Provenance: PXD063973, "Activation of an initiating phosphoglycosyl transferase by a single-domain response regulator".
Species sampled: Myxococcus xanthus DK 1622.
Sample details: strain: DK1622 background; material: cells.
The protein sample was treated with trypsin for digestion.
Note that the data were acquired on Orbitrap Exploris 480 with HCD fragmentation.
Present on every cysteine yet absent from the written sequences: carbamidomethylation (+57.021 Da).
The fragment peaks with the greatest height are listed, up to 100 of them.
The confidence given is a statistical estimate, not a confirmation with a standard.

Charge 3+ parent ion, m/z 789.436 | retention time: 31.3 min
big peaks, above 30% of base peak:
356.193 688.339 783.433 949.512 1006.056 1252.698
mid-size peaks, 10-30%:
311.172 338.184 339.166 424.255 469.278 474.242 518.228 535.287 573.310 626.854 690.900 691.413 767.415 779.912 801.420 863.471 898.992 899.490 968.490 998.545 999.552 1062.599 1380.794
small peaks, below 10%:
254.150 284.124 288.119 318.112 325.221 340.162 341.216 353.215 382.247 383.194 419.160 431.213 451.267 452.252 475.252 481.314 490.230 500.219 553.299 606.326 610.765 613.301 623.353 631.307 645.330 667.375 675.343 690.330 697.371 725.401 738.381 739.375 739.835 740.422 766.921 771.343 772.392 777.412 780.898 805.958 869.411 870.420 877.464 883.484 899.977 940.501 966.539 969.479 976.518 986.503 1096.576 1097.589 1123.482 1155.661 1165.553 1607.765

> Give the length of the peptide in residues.
Length: 22 residues.

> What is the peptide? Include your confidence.
QNLITADMVKPGVVVIDVGQNR, 0.99

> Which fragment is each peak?
- y4, 474.242
- y5, 573.310
- y6, 688.339
- y7, 801.420
- y9, 999.552
- y11, 1155.661
- y12, 1252.698
- y12 2+, 626.854
- y13, 1380.794
- y13 2+, 690.900
- y15 2+, 805.958
- y16 2+, 863.471
- y17 2+, 898.992
- y18 2+, 949.512
- y19 2+, 1006.056
- y20 2+, 1062.599
- b3, 356.193
- b4, 469.278
- b9, 986.503
- b11 2+, 606.326
- b15 2+, 783.433
- y18-H2O 2+, 940.501
- b3-H2O, 338.184
- b3-NH3, 339.166
- b4-H2O, 451.267
- b4-NH3, 452.252
- b5-NH3, 553.299
- b6-H2O, 623.353
- b7-H2O, 738.381
- b8-H2O, 869.411
- b9-H2O, 968.490
- b9-NH3, 969.479
- b14-NH3 2+, 725.401
- b19-H2O 2+, 966.539
- internal PGV, 254.150
- internal TAD, 288.119
- internal ADM, 318.112
- internal VKP, 325.221
- internal NLI, 341.216
- internal VKPG, 382.247
- internal TADM, 419.160
- y17 2+ isotope, 899.490

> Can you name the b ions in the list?
b3, b4, b9, b11 and b15.

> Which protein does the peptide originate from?
Bifunctional protein FolD 1 (folD1, Q1DA76), residues 214 to 235.